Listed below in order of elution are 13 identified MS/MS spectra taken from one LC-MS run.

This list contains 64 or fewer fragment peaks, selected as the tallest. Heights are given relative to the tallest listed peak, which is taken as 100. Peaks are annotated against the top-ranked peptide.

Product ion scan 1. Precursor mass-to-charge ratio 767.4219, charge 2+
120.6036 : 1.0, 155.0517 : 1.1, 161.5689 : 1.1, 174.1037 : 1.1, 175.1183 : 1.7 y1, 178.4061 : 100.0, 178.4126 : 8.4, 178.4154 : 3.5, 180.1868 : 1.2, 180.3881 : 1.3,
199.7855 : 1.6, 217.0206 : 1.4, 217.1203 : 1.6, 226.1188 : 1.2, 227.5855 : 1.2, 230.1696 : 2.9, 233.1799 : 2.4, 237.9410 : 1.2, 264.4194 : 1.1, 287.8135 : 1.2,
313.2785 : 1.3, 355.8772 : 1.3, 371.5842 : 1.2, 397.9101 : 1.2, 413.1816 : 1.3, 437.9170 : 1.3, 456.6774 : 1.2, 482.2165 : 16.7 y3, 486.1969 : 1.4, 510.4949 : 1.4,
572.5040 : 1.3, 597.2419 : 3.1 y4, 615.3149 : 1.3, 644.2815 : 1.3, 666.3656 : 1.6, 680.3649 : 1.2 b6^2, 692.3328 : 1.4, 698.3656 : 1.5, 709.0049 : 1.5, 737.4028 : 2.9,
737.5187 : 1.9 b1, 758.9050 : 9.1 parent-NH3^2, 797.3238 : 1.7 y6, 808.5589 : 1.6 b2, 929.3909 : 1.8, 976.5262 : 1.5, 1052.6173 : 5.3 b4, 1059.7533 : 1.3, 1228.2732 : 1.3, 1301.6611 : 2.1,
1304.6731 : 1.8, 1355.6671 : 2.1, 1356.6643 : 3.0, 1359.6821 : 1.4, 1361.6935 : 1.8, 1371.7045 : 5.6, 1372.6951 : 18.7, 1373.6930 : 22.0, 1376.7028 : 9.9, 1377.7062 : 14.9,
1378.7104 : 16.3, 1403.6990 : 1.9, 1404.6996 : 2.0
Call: [+304.2071]-K[+304.2071]AEDC[+57.0215]FR (prob. 90%)
From protein: Xaa-Arg dipeptidase (PM20D2, Q8IYS1); Order taken from the database: C5-F6

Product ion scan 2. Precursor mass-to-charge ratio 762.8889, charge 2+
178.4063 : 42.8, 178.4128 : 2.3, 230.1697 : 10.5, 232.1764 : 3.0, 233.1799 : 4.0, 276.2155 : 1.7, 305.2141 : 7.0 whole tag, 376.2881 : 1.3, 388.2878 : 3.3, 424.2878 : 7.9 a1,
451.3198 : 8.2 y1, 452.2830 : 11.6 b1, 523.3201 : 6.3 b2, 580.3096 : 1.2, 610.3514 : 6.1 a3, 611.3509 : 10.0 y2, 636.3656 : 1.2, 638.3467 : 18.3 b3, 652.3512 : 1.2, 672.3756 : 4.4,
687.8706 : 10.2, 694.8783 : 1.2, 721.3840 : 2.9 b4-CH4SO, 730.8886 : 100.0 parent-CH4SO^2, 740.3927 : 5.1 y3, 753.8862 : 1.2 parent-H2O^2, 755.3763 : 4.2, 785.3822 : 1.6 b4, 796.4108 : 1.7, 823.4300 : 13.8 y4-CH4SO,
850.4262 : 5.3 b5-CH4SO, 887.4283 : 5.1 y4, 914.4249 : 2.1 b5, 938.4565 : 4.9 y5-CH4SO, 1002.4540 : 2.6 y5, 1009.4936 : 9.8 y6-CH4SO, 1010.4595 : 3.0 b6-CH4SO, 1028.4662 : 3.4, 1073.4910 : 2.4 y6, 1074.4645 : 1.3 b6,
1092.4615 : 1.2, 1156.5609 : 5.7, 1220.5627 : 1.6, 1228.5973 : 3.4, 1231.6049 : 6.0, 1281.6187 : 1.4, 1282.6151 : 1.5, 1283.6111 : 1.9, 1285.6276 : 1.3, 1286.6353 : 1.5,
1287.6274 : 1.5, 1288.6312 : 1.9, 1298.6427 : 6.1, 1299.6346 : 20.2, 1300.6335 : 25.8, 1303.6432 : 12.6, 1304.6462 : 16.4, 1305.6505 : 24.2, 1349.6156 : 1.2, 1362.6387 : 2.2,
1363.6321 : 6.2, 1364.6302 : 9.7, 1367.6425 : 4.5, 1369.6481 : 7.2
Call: [+304.2071]-FADM[+15.9949]EC[+57.0215]K[+304.2071] (prob. 99%)
From protein: Pre-mRNA-splicing factor SYF1 (XAB2, Q9HCS7); Order taken from the database: none

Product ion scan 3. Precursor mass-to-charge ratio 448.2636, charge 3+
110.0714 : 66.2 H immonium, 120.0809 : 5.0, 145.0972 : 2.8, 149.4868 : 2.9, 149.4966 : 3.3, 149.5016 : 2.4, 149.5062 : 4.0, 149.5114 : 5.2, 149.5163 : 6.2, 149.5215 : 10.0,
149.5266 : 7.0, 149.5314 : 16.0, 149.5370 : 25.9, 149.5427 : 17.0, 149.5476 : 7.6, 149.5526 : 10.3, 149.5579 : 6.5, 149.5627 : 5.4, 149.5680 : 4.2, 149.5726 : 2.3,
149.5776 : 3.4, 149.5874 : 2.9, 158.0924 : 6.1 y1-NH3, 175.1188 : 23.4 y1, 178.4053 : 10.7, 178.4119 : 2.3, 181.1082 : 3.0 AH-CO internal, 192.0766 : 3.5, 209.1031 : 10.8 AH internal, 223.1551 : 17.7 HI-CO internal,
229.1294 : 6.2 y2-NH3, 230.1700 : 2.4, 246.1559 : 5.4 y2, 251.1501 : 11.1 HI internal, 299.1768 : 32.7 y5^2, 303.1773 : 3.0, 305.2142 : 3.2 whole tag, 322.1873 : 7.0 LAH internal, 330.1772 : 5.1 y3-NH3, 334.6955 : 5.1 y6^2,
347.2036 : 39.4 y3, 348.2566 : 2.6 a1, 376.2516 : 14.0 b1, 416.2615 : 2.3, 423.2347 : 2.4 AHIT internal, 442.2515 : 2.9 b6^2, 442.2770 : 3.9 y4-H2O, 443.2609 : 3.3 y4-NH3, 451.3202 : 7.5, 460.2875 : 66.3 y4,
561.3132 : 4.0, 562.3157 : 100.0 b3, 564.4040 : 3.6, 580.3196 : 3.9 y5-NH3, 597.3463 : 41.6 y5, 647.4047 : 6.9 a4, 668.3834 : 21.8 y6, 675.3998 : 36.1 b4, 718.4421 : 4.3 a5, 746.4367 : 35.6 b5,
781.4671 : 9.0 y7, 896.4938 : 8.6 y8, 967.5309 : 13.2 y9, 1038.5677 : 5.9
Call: [+304.2071]-AADLAHITAR (prob. 99%)
From protein: DNA replication factor Cdt1 (CDT1, Q9H211); Order taken from the database: none

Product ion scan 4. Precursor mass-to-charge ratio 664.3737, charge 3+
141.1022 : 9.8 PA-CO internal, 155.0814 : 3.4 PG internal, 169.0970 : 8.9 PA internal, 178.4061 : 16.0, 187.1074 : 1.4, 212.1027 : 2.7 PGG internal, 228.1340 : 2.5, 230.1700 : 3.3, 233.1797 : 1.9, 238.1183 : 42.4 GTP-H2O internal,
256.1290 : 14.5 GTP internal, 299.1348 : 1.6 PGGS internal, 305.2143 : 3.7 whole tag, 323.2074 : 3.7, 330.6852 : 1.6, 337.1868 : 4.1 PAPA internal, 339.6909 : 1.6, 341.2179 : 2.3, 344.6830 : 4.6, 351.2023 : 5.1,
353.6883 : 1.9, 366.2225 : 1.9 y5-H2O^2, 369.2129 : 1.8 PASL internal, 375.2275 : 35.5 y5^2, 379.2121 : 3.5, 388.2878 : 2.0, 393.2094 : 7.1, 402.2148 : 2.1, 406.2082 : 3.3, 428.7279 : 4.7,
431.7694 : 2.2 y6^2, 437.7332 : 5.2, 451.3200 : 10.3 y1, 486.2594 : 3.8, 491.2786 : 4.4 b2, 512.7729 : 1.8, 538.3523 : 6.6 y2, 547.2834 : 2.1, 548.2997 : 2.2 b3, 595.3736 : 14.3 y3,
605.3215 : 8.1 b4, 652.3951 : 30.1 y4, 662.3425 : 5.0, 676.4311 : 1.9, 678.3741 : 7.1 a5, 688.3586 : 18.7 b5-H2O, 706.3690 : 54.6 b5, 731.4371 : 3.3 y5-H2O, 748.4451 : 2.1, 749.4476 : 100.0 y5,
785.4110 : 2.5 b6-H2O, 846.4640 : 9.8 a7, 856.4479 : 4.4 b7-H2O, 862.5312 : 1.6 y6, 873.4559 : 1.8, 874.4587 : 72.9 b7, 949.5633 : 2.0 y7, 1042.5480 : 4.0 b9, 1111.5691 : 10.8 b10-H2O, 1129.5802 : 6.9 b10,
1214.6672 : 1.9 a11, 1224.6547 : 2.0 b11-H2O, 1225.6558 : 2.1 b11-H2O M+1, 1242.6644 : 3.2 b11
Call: [+304.2071]-GEGGTPAPASLPGGSK[+304.2071] (prob. 99%)
From protein: Zinc finger protein 385A (ZNF385A, Q96PM9); Order taken from the database: G1-E2, P6-A7, P8-A9

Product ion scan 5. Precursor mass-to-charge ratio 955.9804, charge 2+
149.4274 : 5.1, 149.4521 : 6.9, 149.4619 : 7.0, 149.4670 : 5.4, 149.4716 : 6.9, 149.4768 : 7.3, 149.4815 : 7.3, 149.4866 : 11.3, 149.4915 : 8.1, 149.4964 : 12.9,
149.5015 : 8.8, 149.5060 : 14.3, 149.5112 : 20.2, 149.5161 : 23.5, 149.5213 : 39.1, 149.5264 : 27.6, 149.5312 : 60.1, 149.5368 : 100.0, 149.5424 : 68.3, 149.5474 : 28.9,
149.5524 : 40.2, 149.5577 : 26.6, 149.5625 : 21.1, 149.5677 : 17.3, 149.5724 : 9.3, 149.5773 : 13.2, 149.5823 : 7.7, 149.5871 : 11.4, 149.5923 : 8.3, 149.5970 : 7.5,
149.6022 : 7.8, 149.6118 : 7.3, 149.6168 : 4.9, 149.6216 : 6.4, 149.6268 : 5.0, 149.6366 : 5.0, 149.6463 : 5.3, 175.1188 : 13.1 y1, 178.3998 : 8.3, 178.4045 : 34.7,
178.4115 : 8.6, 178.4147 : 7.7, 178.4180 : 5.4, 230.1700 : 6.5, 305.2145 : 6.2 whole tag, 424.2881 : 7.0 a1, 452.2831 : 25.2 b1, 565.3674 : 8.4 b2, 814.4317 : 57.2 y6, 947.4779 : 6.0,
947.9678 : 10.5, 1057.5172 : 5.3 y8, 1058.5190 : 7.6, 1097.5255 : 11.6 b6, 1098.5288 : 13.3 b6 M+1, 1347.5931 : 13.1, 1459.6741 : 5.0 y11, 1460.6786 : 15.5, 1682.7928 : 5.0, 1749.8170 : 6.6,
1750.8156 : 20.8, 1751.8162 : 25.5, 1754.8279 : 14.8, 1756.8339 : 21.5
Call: [+304.2071]-FIC[+57.0215]EQDHQNFLR (prob. 90%)
From protein: Heat shock protein 105 kDa (HSPH1, Q92598); Order taken from the database: C3-E4, Q5-D6, H7-L11

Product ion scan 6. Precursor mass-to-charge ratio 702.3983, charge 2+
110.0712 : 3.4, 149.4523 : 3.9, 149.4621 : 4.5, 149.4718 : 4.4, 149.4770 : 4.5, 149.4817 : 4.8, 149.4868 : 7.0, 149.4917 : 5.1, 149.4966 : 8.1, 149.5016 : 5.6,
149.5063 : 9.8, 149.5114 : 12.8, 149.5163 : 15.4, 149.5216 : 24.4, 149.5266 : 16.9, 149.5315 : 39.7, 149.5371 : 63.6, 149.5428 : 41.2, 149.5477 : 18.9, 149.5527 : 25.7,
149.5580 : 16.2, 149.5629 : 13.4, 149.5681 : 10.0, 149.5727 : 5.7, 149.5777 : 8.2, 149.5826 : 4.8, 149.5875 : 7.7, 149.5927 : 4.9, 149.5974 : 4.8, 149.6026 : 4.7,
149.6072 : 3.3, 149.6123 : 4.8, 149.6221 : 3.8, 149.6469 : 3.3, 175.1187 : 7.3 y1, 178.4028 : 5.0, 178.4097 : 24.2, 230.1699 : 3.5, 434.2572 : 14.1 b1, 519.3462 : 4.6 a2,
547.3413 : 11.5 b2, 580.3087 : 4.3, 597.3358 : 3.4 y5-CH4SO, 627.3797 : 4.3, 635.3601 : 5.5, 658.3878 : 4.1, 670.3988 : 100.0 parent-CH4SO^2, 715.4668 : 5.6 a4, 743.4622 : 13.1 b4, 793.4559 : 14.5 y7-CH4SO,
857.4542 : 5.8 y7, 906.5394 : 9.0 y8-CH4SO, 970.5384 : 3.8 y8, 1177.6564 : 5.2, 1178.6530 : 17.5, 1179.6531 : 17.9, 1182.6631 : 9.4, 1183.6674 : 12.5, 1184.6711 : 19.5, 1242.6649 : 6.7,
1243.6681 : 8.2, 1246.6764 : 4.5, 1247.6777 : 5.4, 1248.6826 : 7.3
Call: [+304.2071]-EIPVPLM[+15.9949]ER (prob. 90%)
From protein: FYVE, RhoGEF and PH domain-containing protein 1 (FGD1, P98174); Order taken from the database: P3-V4, P5-E8

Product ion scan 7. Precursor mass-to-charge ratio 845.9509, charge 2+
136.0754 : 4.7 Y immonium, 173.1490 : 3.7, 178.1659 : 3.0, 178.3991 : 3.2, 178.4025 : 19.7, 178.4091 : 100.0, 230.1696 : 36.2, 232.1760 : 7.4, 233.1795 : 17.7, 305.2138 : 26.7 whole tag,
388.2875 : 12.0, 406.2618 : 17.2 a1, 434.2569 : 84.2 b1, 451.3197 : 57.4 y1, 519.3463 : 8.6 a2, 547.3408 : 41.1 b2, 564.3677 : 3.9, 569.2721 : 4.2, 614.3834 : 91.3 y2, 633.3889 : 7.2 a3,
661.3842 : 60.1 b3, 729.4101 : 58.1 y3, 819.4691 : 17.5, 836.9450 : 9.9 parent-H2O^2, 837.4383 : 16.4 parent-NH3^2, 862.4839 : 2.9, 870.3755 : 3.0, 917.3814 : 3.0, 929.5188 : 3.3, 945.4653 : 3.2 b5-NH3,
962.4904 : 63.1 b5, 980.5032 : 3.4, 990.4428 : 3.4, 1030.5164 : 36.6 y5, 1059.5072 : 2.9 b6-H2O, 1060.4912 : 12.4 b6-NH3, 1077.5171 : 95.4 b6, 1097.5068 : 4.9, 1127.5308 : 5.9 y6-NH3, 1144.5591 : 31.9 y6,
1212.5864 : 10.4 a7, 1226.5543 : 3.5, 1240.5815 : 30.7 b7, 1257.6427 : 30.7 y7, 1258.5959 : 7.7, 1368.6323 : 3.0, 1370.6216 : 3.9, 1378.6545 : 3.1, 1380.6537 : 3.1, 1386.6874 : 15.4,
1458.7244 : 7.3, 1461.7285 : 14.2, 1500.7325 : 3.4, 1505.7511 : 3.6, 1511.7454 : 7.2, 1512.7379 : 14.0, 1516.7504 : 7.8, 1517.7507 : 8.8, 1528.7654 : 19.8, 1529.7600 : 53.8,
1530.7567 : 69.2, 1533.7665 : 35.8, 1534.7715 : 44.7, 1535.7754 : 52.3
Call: [+304.2071]-ELNWDDYK[+304.2071] (prob. 99%)
From protein: Glycerol-3-phosphate dehydrogenase, mitochondrial (GPD2, P43304); Order taken from the database: W4-D5

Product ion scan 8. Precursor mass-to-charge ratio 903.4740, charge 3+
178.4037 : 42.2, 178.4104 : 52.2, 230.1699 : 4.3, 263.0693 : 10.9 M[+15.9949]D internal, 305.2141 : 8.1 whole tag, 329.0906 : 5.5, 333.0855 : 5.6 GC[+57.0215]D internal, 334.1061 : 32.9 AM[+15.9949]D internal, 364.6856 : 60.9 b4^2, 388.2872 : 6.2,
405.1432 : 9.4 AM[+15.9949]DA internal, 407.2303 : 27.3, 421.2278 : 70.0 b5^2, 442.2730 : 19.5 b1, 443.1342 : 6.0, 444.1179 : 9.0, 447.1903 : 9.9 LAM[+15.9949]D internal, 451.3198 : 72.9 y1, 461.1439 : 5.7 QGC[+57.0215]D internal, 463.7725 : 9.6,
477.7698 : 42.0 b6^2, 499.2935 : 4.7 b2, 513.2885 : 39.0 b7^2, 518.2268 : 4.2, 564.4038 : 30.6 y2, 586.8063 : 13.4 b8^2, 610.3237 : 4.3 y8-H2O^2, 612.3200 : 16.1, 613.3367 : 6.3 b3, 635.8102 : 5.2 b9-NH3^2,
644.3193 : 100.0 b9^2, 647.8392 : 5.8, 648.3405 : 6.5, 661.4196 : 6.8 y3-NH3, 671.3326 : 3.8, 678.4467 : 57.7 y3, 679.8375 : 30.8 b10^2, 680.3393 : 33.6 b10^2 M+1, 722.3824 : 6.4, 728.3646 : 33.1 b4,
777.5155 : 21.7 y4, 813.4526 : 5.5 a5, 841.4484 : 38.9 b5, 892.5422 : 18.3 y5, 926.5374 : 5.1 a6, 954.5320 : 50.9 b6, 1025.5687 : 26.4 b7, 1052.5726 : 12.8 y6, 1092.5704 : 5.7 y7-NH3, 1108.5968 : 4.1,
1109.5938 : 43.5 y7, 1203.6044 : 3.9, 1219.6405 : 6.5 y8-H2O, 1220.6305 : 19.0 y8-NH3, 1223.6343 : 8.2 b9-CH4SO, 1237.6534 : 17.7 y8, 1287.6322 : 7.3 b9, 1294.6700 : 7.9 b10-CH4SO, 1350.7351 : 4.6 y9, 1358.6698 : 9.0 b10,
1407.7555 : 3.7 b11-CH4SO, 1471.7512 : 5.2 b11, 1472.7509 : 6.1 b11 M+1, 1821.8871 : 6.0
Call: [+304.2071]-HGNDLLAM[+15.9949]DAIQGC[+57.0215]DVNLK[+304.2071] (prob. 99%)
From protein: Puratrophin-1 (PLEKHG4, Q58EX7); Order taken from the database: none

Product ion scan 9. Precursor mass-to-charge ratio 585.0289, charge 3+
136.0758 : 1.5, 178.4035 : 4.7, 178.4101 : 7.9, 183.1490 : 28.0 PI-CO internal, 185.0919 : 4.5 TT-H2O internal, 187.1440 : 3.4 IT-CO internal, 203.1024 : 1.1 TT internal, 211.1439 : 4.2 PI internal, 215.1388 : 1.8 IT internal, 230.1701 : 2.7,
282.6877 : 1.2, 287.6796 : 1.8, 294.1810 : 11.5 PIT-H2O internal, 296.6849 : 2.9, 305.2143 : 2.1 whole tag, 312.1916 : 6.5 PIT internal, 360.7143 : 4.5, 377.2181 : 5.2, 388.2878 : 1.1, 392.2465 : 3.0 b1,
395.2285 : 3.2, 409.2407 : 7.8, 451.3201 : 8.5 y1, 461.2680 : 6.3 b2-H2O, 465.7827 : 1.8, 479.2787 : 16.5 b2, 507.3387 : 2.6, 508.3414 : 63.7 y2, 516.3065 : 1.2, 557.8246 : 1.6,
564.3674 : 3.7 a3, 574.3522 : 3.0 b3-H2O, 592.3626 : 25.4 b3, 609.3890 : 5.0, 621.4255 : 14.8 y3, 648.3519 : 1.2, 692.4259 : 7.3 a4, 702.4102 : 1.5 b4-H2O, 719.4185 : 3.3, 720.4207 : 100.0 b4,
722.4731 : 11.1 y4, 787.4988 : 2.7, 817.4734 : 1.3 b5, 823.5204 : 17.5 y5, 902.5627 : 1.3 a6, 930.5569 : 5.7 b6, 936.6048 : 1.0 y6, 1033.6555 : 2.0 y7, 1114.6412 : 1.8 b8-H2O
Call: [+304.2071]-SSLQPITTLGK[+304.2071] (prob. 99%)
From protein: Inactive tyrosine-protein kinase 7 (PTK7, Q13308); Order taken from the database: none

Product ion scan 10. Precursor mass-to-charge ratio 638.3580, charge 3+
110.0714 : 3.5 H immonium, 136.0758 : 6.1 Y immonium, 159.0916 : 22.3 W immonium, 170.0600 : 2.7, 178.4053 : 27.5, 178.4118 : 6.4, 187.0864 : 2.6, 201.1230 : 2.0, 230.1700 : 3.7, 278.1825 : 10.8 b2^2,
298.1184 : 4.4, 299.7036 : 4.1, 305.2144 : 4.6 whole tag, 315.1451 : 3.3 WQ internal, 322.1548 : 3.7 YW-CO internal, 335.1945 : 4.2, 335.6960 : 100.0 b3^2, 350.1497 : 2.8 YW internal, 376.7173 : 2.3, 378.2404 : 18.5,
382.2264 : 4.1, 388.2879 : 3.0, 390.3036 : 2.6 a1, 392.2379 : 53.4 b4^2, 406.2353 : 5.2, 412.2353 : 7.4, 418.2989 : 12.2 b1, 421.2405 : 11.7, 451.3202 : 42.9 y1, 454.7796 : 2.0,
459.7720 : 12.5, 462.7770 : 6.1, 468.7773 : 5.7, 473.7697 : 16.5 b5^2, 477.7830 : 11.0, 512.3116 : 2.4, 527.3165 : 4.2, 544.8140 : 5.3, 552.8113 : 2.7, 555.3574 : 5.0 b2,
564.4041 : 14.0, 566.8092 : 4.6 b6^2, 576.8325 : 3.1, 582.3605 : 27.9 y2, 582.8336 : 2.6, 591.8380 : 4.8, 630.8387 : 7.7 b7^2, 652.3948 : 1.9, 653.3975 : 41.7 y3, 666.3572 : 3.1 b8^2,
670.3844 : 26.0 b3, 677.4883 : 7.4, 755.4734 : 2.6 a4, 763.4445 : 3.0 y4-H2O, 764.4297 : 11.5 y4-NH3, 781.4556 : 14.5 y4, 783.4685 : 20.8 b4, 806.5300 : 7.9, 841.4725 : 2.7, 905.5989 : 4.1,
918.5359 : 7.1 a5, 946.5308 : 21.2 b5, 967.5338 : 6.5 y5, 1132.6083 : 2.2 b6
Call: [+304.2071]-LHDLYWQAMK[+304.2071] (prob. 99%)
From protein: Myb-binding protein 1A (MYBBP1A, Q9BQG0); Order taken from the database: none

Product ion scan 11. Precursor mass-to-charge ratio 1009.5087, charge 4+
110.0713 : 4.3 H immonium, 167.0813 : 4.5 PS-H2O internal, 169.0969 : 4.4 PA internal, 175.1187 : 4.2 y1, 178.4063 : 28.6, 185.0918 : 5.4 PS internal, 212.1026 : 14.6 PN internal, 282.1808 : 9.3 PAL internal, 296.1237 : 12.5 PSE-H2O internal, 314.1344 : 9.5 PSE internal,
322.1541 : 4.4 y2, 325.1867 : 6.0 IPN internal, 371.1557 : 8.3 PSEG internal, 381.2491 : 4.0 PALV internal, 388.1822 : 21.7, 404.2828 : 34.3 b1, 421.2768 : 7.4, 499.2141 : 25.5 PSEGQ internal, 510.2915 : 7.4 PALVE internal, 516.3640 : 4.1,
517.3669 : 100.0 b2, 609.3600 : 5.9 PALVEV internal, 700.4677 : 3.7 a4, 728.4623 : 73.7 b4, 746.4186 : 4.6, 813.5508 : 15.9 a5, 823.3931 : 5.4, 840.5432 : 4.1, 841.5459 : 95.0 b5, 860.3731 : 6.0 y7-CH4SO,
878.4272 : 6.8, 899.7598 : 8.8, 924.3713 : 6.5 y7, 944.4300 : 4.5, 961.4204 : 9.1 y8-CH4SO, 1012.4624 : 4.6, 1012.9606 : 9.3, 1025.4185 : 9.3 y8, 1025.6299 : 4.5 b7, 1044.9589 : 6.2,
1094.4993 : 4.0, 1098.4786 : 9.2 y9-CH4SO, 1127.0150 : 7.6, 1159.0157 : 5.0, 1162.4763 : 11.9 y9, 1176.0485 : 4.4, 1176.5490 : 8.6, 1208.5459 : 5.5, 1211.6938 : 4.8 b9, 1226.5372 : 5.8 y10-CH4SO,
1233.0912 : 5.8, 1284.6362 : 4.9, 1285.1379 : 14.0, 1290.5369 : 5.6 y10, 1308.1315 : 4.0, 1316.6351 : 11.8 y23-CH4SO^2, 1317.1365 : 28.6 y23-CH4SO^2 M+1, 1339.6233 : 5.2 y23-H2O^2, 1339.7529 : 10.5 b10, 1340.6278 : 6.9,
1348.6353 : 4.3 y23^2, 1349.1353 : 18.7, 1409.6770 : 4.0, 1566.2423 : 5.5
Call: [+304.2071]-VIPNLPSEGQPALVEVHSM[+15.9949]EALLQHTSEQEEM[+15.9949]R (prob. 90%)
From protein: Protein transport protein Sec16A (SEC16A, O15027); Order taken from the database: P3-N4, P6-S7, E8-G9, P11-L23, S27-E31

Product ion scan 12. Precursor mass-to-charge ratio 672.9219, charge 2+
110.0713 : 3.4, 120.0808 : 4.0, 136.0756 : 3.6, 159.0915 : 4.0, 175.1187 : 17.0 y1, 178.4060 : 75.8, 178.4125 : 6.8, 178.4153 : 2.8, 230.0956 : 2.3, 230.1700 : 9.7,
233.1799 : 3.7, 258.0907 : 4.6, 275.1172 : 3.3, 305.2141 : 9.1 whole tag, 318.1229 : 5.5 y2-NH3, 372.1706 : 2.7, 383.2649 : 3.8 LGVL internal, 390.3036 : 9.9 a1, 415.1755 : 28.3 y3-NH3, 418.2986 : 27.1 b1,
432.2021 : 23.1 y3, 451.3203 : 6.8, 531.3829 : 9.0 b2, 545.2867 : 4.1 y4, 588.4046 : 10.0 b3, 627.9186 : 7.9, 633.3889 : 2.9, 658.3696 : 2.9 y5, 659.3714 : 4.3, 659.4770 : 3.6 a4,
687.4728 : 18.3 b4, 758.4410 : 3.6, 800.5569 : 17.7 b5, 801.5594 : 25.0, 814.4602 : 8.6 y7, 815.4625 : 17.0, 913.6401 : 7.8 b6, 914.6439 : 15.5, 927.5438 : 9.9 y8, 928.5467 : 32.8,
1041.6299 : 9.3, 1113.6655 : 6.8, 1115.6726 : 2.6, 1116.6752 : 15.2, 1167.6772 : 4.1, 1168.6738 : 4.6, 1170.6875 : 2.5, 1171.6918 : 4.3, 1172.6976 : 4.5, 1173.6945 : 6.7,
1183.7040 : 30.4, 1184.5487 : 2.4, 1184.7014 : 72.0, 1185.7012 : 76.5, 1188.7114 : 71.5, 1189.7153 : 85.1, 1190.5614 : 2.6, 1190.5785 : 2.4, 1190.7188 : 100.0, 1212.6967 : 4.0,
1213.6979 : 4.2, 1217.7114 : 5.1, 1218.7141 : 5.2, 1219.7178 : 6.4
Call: [+304.2071]-LLGVLIPC[+57.0215]R (prob. 99%)
From protein: [Pyruvate dehydrogenase [acetyl-transferring]]-phosphatase 2, mitochondrial (PDP2, Q9P2J9); Order taken from the database: P7-C8

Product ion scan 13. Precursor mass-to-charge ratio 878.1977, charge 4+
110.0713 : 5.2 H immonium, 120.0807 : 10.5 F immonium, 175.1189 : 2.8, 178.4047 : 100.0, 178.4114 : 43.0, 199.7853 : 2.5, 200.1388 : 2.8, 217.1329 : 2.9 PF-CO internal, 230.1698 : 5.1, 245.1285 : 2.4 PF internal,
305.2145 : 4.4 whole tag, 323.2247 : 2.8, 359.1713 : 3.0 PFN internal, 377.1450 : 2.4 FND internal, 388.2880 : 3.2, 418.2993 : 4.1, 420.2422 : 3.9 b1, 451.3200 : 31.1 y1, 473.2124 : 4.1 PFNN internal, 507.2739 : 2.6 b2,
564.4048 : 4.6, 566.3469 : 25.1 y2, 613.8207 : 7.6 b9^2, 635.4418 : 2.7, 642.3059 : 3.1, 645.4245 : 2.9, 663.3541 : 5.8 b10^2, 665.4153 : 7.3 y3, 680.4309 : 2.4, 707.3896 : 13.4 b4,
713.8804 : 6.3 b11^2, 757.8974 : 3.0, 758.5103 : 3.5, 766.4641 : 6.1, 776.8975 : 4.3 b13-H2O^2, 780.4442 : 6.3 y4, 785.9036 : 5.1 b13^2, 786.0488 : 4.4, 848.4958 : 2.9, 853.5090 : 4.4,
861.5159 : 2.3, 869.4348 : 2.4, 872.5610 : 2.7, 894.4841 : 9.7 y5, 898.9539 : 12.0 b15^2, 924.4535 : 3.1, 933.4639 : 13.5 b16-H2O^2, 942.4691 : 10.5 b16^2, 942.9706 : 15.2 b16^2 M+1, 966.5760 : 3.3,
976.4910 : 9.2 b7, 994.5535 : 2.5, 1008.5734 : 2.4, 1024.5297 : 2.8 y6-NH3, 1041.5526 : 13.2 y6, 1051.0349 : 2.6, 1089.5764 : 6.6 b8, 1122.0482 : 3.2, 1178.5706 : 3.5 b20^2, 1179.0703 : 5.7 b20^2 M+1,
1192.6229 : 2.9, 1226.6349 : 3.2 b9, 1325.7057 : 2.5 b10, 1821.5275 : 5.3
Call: [+304.2071]-DSSLPGDLHVTSGPESPFNNIFNDVDK[+304.2071] (prob. 99%)
From protein: Serine/threonine-protein kinase LMTK2 (LMTK2, Q8IWU2); Order taken from the database: S3-L4, P5-D7, S12-G13, P14-E15, P17-N20

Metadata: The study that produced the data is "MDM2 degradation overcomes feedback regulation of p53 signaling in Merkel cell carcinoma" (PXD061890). The sample derives from Homo sapiens. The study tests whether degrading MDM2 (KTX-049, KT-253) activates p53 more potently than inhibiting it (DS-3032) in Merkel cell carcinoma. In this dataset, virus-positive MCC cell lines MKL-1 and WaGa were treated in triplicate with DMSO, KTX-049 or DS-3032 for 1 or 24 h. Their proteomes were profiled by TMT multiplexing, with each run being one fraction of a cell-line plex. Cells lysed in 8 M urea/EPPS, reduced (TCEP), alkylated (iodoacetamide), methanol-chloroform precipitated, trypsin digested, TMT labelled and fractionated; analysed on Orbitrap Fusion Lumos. Digested with trypsin. Setup: Orbitrap Fusion Lumos, HCD.